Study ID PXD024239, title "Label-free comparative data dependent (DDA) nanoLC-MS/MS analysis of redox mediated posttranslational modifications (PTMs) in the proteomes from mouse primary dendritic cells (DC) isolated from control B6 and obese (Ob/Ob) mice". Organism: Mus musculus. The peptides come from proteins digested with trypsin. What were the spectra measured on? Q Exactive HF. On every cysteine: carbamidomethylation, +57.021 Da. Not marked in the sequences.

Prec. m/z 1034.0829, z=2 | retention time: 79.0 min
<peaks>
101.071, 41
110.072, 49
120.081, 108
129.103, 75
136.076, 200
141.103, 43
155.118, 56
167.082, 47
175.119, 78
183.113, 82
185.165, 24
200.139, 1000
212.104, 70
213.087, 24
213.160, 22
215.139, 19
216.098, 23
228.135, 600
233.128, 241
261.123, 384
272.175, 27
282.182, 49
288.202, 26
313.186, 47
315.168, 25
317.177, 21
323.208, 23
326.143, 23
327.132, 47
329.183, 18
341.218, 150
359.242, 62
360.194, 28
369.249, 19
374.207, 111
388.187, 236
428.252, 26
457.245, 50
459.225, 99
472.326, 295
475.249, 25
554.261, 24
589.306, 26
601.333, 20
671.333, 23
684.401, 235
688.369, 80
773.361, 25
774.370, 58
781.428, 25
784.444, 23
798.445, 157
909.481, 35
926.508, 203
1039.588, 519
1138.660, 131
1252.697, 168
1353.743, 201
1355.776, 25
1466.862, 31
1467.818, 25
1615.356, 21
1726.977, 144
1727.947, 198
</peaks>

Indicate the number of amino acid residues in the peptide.
Length: 18 residues.

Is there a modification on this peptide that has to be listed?
No, none to report.

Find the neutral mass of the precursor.
2066.151 Da, from (m/z − 1.00728) × 2.

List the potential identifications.
NIIPYITNVLQNPDLALR
Confidence: confident, 99%

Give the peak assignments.
101.07 [immonium Q], 136.08 [immonium Y], 175.12 [y1], 185.17 [internal VL-CO], 200.14 [a2], 212.10 [internal NP], 213.09 [internal PD], 213.16 [internal VL], 215.14 [internal IT], 216.10 [internal TN], 228.14 [b2], 233.13 [internal PY-CO], 261.12 [internal PY], 288.20 [y2], 315.17 [internal TNV], 323.21 [b3-H2O], 327.13 [internal NPD], 329.18 [internal ITN], 341.22 [b3], 359.24 [y3], 374.21 [internal IPY], 428.25 [internal ITNV], 472.33 [y4], 601.33 [b5], 684.40 [y6], 688.37 [internal PYITNV], 781.43 [y7-NH3], 798.45 [y7], 909.48 [y8-NH3], 926.51 [y8], 1039.59 [y9], 1138.66 [y10], 1252.70 [y11], 1353.74 [y12]

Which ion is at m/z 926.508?
The peak at m/z 926.508 is y8: the last 8 residues (QNPDLALR), charge 1+.

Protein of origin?
Clathrin heavy chain 1 (Cltc, Q68FD5), residues 333 to 350 (other genes whose proteins hold it: 1).

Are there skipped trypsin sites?
No.